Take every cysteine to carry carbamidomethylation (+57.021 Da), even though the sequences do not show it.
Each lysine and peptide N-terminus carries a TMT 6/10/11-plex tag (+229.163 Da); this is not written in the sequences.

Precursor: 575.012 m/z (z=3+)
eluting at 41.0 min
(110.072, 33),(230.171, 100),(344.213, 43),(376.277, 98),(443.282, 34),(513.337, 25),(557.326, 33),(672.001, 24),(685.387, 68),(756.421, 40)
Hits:
1. NVNQALLDLHK, probability 0.99
Mods: only the fixed ones | Formula: C71[13C]8H133N19[15N]2O21 | Calculated mass: 1722.0194 Da | Matched intensity: 95% | Residues whose order the peaks leave open: L6-L9
Fragment matches: tag ion = 230.171 | y1 = 376.277 | b4 = 685.387 | b1 = 344.213 | b5 = 756.421 | b2 = 443.282 | immonium H = 110.072 | b3 = 557.326 | y2 = 513.337

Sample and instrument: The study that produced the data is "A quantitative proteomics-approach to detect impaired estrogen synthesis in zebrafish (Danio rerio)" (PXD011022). Origin (species): Danio rerio. The sample: material: testis; time: 21 days exposure. The enzyme used for digestion was trypsin. Source instrument: Q Exactive.